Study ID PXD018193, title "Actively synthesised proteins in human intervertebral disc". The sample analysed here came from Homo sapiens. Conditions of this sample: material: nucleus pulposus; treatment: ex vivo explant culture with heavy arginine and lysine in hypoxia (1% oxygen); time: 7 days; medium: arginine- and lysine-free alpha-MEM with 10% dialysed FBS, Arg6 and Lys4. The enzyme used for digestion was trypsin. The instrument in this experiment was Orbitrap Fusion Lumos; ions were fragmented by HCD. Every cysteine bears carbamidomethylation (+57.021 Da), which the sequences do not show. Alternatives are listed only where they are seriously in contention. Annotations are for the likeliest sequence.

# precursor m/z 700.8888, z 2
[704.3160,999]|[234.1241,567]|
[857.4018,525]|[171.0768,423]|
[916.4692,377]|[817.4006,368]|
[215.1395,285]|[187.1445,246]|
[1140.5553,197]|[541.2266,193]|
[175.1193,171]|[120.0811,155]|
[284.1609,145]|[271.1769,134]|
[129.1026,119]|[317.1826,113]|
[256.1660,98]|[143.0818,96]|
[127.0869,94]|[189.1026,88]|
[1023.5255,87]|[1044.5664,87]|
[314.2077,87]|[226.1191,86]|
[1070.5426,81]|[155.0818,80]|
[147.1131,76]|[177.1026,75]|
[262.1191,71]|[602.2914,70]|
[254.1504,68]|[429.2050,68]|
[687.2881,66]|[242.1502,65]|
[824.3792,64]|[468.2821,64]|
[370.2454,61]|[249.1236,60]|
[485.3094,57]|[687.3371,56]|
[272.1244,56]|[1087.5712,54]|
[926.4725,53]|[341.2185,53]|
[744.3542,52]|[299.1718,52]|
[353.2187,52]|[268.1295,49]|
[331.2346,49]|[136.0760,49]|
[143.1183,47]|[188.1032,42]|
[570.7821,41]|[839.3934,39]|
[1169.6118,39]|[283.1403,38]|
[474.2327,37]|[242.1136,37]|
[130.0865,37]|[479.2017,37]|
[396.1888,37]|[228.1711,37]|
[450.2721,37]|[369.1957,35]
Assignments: 175.1193 is y1, 187.1445 is a2, 215.1395 is b2, 283.1403 is internal PQG, 314.2077 is b3, 370.2454 is internal VK[Carbamyl]V, 468.2821 is b4-NH3, 479.2017 is y4, 485.3094 is b4, 687.2881 is y6-NH3, 704.3160 is y6, 817.4006 is y7, 916.4692 is y8, 1070.5426 is y9-NH3, 1087.5712 is y9, 1169.6118 is y10-NH3
What it could be:
- TLVK[Carbamyl]VIPQGSCR (confidence 90%)
Elemental formula: C59H105N19O18S
Error: +1.8 ppm
Matched intensity: 38%
Backbone bonds with an ion: 7 of 11
Protein: Cartilage intermediate layer protein 1 (CILP, O75339)